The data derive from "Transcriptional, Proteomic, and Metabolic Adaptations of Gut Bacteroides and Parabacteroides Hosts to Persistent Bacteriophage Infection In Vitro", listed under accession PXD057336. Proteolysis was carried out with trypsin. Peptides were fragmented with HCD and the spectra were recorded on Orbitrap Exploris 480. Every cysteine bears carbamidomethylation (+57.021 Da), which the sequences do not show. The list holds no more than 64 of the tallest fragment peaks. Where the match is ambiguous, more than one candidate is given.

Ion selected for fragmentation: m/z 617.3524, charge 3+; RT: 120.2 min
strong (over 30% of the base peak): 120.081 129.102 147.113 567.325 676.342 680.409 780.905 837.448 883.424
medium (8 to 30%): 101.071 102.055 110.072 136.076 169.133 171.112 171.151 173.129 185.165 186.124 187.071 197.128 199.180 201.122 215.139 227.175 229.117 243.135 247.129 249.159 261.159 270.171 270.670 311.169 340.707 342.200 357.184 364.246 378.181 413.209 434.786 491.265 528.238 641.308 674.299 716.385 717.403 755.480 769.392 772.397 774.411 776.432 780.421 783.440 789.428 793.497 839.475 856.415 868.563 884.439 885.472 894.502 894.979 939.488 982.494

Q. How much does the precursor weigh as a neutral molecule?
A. 1849.035 Da. Working: subtract the proton mass 1.00728 from the m/z, then multiply by 3.

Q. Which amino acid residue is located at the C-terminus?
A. K, lysine.

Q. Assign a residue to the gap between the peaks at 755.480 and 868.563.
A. Gap 113.083: leucine or isoleucine (L/I), residue mass 113.084.

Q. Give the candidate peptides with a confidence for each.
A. LGKPVIFLVNQLDHEK
Estimated confidence: fairly confident

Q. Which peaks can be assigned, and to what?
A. 129.102: y1-H2O, 120.081: immonium F, 883.424: y7, 147.113: y1, 776.432: y13++, 102.055: immonium E, 755.480: b7, 982.494: y8, 101.071: immonium Q, 528.238: y4, 413.209: y3, 868.563: b8, 171.112: b2, 434.786: b8++, 110.072: immonium H
Another precursor seems to contribute: NKNPLIILESADKQLLGQICAK [z=4] - 378.181: y3, 491.265: y4, 567.325: b5, 676.342: y6, 680.409: b6, 789.428: y7, 793.497: b7